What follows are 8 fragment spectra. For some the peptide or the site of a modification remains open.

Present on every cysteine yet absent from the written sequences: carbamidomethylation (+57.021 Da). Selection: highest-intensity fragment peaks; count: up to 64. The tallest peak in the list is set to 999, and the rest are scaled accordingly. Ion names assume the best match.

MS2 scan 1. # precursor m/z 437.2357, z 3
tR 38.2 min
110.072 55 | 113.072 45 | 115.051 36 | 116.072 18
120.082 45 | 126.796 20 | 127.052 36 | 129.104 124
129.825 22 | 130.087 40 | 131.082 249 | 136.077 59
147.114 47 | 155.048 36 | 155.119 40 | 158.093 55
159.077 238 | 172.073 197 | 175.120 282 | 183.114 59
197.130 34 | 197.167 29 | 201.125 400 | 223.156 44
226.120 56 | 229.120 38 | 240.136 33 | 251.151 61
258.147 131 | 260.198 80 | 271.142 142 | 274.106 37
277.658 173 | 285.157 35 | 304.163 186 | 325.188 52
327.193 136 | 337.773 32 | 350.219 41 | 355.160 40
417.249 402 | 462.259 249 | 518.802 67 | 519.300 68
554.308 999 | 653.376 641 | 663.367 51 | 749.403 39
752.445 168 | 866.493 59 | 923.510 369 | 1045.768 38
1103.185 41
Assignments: Imm-H at 110.072, a2 at 131.082, y1-NH3 at 158.093, b2 at 159.077, internal GN at 172.073, y1 at 175.120, internal N[Deamidated]L-CO at 201.125, internal HI-CO at 223.156, internal N[Deamidated]L at 229.120, internal HI at 251.151, internal GNV at 271.142, b3 at 274.106, y4++ at 277.658, internal LGN at 285.157, y2 at 304.163, y5++ at 327.193, internal VHI at 350.219, y3 at 417.249, y8++ at 462.259, y9++ at 518.802, y9++ iso1 at 519.300, y4 at 554.308, y5 at 653.376, y6 at 752.445, y7 at 866.493, y8 at 923.510
Interpretation: TGN[Deamidated]LGNVVHIER - 99%
PTMs: deamidation on N3
Calculated monoisotopic mass: 1308.6786 Da

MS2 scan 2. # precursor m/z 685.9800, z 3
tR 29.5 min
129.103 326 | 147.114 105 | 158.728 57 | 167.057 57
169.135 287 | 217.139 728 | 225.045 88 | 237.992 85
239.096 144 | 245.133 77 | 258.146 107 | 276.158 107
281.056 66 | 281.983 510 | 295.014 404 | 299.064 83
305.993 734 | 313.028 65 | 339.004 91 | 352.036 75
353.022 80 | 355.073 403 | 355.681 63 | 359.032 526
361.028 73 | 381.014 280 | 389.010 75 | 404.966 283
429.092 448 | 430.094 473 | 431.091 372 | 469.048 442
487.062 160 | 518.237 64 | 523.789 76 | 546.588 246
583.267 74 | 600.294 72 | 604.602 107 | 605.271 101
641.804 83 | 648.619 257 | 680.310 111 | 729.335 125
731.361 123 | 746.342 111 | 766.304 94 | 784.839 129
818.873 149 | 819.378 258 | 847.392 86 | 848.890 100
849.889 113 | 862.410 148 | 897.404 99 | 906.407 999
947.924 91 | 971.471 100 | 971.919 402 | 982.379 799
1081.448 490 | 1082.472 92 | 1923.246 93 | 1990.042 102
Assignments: y1-H2O at 129.103, y1 at 147.114, a2 at 217.139, b2 at 245.133, y2-H2O at 258.146, y2 at 276.158, y4-H2O at 518.237, y15+++ at 604.602, y10++ at 605.271, prec-NH3+++ at 680.310, b6 at 746.342, y6 at 766.304, y13++ at 784.839, b7 at 847.392, y14++ at 848.890, y15-H2O++ at 897.404, y15++ at 906.407, y16++ at 971.919, y8 at 982.379, y9 at 1081.448
Interpretation: IMDKEETKVSEDDEMEK - 99%
PTMs: none
Calculated monoisotopic mass: 2054.9024 Da

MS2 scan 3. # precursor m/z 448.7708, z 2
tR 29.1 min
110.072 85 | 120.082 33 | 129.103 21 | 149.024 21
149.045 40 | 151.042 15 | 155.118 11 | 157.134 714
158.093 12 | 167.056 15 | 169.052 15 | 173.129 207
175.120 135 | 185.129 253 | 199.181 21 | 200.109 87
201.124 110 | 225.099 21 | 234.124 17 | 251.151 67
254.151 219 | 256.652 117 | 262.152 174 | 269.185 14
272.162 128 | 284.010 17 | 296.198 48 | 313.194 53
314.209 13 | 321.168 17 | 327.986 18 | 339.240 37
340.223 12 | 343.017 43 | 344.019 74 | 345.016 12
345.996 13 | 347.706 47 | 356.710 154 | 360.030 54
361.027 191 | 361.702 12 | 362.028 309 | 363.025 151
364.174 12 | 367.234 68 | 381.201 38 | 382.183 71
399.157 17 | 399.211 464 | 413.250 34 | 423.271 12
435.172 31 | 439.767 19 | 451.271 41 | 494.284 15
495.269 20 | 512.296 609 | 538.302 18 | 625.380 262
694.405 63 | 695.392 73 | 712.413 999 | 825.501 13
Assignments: Imm-H at 110.072, a2 at 157.134, y1-NH3 at 158.093, internal LS-CO at 173.129, y1 at 175.120, b2 at 185.129, internal LS at 201.124, internal HS at 225.099, internal IH at 251.151, b3-H2O at 254.151, y4++ at 256.652, y2 at 262.152, b3 at 272.162, internal LSL-H2O at 296.198, y5++ at 313.194, internal LSL at 314.209, y6-H2O++ at 347.706, y6++ at 356.710, b4-H2O at 367.234, y3-H2O at 381.201, y3-NH3 at 382.183, y3 at 399.211, y7++ at 413.250, prec-H2O++ at 439.767, internal SLIH at 451.271, y4-H2O at 494.284, y4-NH3 at 495.269, y4 at 512.296, y5 at 625.380, y6-H2O at 694.405, y6-NH3 at 695.392, y6 at 712.413, y7 at 825.501
Interpretation: ALSLIHSR - 99%
PTMs: none
Calculated monoisotopic mass: 895.5240 Da

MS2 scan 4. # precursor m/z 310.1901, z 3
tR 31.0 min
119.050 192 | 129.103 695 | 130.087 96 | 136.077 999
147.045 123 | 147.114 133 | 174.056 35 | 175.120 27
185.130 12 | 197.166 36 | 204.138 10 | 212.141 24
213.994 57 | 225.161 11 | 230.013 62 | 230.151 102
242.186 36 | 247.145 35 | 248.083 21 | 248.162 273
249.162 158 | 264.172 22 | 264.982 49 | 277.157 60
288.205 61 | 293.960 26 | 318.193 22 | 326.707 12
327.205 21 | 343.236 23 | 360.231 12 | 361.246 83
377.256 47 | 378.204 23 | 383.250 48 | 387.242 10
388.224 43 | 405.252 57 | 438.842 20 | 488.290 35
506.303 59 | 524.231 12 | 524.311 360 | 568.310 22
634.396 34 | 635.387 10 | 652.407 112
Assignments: y1-H2O at 129.103, y1-NH3 at 130.087, Imm-Y at 136.077, y1 at 147.114, y2-H2O at 230.151, internal LK at 242.186, y2 at 248.162, a2 at 249.162, b2 at 277.157, y5-NH3++ at 318.193, y5++ at 326.707, y3-H2O at 343.236, y3 at 361.246, a3 at 377.256, internal YLT at 378.204, y6++ at 383.250, b3-H2O at 387.242, b3-NH3 at 388.224, b3 at 405.252, y4-H2O at 506.303, y4 at 524.311, y5-H2O at 634.396, y5 at 652.407
Interpretation: YLKYLTK - 99%
PTMs: none
Calculated monoisotopic mass: 927.5430 Da

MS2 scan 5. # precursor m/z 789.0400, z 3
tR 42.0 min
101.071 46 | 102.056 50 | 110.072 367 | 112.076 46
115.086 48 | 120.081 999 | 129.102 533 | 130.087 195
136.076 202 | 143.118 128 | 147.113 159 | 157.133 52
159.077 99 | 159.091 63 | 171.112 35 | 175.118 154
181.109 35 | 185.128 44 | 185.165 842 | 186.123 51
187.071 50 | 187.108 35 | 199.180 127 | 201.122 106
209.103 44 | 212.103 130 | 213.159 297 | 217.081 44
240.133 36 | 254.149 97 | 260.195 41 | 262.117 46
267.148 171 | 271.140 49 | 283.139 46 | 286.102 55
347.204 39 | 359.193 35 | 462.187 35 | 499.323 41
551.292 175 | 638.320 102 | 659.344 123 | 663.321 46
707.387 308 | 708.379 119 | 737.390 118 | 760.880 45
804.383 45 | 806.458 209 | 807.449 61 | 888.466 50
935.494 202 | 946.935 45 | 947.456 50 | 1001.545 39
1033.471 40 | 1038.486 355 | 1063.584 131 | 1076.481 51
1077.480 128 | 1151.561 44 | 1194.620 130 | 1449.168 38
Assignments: Imm-E at 102.056, Imm-F at 120.081, Imm-Y at 136.076, y1 at 175.118, a2 at 185.165, internal VS at 187.108, b2 at 213.159, internal SE at 217.081, y5-H2O++ at 267.148, y3 at 347.204, y5 at 551.292, y7 at 707.387, y8 at 806.458, y9 at 935.494, y18++ at 1033.471, y10 at 1063.584, y11 at 1194.620
Interpretation: LVSSEN[Deamidated]FDDYMKEVGVGFATR - 60%; LVSSENFDDYMKEVGVGFATR with an M+1 precursor - 35%
The extra dalton could be deamidation or an isotope peak.

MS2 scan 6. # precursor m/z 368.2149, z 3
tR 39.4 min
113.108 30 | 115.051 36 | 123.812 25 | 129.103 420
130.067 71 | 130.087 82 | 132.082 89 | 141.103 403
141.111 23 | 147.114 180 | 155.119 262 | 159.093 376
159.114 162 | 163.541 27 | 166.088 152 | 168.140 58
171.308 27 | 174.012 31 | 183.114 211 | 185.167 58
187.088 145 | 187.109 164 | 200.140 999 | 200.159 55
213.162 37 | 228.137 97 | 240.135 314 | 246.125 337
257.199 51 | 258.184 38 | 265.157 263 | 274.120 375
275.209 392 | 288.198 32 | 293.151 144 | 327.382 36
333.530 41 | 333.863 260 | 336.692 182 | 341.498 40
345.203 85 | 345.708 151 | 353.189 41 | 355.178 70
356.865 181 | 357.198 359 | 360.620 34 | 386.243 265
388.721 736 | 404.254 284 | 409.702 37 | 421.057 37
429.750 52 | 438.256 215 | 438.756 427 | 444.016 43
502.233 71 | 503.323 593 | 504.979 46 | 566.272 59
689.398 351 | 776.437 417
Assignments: y1-H2O at 129.103, y1-NH3 at 130.087, y1 at 147.114, Imm-W at 159.093, internal VS-CO at 159.114, internal IV-CO at 185.167, internal VS at 187.109, a2 at 200.140, internal IV at 213.162, b2 at 228.137, internal SW-CO at 246.125, y2-H2O at 257.199, y2-NH3 at 258.184, internal SW at 274.120, y2 at 275.209, y5-NH3++ at 336.692, y5++ at 345.203, y3-H2O at 386.243, y6++ at 388.721, y3 at 404.254, y7++ at 438.256, internal SWVE at 502.233, y4 at 503.323, y5 at 689.398, y6 at 776.437
Interpretation: NIVSWVEKK - 99%
PTMs: none
Calculated monoisotopic mass: 1101.6182 Da

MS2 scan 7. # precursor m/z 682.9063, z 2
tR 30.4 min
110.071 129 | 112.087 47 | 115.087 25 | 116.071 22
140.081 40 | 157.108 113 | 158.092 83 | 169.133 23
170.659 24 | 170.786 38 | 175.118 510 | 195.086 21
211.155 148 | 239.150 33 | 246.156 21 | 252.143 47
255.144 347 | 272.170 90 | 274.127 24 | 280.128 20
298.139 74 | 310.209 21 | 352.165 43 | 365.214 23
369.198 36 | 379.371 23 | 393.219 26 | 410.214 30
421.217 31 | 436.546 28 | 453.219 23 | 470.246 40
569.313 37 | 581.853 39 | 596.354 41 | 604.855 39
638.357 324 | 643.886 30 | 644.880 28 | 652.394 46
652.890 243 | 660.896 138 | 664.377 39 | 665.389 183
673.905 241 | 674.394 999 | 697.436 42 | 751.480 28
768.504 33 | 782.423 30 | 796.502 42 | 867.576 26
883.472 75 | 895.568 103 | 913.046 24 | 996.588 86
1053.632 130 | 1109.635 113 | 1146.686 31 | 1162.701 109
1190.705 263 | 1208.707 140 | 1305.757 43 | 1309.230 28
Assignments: Imm-H at 110.071, Imm-R-NH3 at 112.087, y1-H2O at 157.108, y1-NH3 at 158.092, y1 at 175.118, internal GH at 195.086, b2-NH3 at 239.150, y3 at 369.198, y4-NH3 at 453.219, y4 at 470.246, y5 at 569.313, y11++ at 604.855, prec-H2O++ at 673.905, prec-NH3++ at 674.394, b6 at 697.436, a7 at 768.504, y7 at 782.423, b7 at 796.502, a8 at 867.576, y8 at 883.472, b8 at 895.568, b10 at 1053.632, y10 at 1109.635, a11 at 1162.701, b11 at 1190.705, y11 at 1208.707
Interpretation: RVLLTNVVTGHR - 99%
PTMs: none
Calculated monoisotopic mass: 1363.8048 Da

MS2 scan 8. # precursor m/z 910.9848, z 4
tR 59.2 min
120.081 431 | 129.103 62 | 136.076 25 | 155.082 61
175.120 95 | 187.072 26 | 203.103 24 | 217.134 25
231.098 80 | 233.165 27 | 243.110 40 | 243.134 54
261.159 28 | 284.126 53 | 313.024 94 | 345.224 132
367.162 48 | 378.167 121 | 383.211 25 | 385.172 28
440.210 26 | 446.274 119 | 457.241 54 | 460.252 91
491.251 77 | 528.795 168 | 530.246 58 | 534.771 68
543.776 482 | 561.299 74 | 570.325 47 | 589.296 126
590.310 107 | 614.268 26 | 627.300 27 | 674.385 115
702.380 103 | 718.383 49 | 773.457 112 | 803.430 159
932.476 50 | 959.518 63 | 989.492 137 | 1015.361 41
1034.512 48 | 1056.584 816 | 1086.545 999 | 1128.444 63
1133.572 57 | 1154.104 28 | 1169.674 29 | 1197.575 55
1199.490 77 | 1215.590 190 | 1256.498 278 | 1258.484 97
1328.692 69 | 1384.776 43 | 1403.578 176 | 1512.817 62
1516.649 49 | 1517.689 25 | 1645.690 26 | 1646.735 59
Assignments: Imm-F at 120.081, y1 at 175.120, a2 at 203.103, b2 at 231.098, b3 at 378.167, internal PWV at 383.211, y4 at 446.274, b4 at 491.251, y9++ at 528.795, y5 at 561.299, b5 at 590.310, y6 at 674.385, b6 at 718.383, y7 at 773.457, y8 at 959.518, b9 at 1034.512, y9 at 1056.584, b10 at 1133.572, y10 at 1169.674, y12 at 1384.776, y14 at 1512.817
Interpretation: TEFLVQMQGVGVDNDGILVLGATNIPWVLDSAIR - 99%
PTMs: none
Calculated monoisotopic mass: 3639.8971 Da

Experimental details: Origin (species): Homo sapiens. The protease here was trypsin. Precursor fragmentation: HCD.